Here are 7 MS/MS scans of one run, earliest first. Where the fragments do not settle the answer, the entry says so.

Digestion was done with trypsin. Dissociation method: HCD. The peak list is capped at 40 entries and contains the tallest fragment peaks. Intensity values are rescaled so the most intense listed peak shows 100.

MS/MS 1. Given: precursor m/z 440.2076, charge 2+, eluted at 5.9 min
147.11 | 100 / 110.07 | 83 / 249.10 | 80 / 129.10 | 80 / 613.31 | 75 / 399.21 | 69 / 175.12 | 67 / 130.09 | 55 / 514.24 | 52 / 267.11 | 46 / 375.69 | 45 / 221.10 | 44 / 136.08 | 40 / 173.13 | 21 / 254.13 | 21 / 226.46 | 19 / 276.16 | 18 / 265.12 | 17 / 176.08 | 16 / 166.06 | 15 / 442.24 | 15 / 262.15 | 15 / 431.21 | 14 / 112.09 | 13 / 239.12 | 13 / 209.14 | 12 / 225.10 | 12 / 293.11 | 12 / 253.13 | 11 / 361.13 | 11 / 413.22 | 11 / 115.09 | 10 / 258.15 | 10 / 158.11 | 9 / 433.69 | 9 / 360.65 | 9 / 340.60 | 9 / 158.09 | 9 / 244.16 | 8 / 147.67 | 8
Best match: HEVDHSR
Conf.: 80%
Peak identities: 110.07 is immonium H; 249.10 is b(2)-18; 613.31 is y(5); 399.21 is y(3); 175.12 is y(1); 514.24 is y(4); 267.11 is b(2); 262.15 is y(2); 431.21 is prec-18^2; 112.09 is immonium R-17; 239.12 is a(2); 225.10 is int HS; 158.09 is y(1)-17

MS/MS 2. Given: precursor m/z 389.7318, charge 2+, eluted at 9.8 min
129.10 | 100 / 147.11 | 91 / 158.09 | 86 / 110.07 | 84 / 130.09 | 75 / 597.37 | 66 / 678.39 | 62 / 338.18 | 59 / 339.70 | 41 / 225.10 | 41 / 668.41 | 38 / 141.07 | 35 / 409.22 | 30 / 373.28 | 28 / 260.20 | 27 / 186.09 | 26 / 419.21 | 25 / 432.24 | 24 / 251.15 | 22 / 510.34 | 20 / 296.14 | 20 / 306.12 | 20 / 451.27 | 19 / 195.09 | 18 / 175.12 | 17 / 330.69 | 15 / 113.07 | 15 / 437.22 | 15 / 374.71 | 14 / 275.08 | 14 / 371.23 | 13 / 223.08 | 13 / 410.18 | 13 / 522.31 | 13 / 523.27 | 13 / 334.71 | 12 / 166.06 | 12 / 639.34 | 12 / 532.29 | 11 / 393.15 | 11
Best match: none found

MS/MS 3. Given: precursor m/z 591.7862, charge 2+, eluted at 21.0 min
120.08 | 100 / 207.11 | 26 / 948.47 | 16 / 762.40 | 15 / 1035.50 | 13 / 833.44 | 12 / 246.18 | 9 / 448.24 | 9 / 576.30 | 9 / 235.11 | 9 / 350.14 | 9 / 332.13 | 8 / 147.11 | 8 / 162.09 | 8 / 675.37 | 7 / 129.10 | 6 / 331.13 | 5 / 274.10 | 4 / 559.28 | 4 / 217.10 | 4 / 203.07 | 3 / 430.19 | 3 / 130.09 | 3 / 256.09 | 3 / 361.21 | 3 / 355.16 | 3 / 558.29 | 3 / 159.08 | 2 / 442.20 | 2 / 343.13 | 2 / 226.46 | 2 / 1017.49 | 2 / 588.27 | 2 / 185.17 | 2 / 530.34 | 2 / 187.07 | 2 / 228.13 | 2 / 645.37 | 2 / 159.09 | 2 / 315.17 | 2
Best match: YAGESTDVNVK
Conf.: 90%
Peak identities: 207.11 is a(2); 948.47 is y(9); 762.40 is y(7); 246.18 is y(2); 235.11 is b(2); 147.11 is y(1); 675.37 is y(6); 129.10 is y(1)-18; 274.10 is int GES; 217.10 is b(2)-18; 130.09 is y(1)-17; 256.09 is int GES-18

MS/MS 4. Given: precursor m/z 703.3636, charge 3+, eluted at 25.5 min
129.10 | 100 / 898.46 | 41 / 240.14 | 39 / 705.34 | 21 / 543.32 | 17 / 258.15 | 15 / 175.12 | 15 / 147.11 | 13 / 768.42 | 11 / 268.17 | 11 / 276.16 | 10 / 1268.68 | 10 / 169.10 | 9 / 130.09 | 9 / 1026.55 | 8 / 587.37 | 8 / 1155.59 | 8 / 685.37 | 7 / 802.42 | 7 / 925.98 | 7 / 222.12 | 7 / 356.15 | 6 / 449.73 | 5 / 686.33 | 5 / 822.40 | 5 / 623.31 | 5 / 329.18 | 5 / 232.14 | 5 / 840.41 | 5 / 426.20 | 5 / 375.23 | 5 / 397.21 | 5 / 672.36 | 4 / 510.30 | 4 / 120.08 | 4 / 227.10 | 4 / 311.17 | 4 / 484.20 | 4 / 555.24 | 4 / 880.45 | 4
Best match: no peptide assigned

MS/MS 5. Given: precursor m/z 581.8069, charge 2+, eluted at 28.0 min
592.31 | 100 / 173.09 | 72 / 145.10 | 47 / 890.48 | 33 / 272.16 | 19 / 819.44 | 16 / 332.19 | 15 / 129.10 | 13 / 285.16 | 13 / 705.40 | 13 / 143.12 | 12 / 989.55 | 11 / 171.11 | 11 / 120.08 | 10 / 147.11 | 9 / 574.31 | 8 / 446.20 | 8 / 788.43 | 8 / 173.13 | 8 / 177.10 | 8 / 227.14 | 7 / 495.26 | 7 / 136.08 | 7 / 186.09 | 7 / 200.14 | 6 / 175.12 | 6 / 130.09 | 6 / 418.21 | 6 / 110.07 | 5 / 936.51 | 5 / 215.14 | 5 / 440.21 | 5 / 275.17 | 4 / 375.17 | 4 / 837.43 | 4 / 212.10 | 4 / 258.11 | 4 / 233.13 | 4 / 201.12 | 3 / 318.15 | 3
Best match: TAVADIPYGGAK
Conf.: 98%
Peak identities: 592.31 is y(6); 173.09 is b(2); 145.10 is a(2); 272.16 is b(3); 332.19 is y(4); 129.10 is y(1)-18; 705.40 is y(7); 143.12 is int AV-28; 171.11 is int AV; 147.11 is y(1); 446.20 is int PYGGA; 495.26 is y(5); 136.08 is immonium Y; 186.09 is int GGA; 200.14 is y(2)-18; 130.09 is y(1)-17; 440.21 is b(5)-18; 275.17 is y(3); 375.17 is int PYGG; 201.12 is y(2)-17; 318.15 is int PYG

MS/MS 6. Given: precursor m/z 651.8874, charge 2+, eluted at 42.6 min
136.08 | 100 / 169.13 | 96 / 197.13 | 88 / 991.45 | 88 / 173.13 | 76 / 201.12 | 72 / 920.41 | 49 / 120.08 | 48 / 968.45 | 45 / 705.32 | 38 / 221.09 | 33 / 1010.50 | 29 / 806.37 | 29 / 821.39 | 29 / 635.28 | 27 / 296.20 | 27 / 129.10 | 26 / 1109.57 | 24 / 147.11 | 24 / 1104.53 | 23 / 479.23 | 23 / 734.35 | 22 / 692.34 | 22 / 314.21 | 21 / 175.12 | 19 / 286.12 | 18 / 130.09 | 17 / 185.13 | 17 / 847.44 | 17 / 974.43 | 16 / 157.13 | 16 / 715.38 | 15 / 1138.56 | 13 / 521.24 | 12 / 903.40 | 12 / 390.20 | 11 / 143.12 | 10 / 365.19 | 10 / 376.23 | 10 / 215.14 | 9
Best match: no confident match

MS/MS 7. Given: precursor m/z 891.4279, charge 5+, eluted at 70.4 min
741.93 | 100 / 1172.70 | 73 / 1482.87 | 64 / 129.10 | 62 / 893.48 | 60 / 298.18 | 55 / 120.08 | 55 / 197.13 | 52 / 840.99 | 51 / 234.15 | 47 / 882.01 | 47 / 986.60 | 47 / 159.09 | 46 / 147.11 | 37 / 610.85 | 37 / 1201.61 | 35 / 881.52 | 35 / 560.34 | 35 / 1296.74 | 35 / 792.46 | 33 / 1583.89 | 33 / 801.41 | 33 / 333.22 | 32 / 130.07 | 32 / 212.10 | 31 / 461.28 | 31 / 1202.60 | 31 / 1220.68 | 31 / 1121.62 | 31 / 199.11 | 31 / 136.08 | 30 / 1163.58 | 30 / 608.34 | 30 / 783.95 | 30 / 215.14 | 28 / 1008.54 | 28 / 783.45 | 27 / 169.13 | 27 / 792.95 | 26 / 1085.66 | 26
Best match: unassigned
Seems to contain ions of: VPTPNVSVVDLVVQVSK (2+), giving 147.11 is y(1); 197.13 is b(2); 234.15 is y(2); 298.18 is b(3); 461.28 is y(4); 560.34 is y(5); 608.34 is b(6); 1008.54 is b(10); 1121.62 is b(11); 1172.70 is y(11); 1220.68 is b(12); 1583.89 is y(15)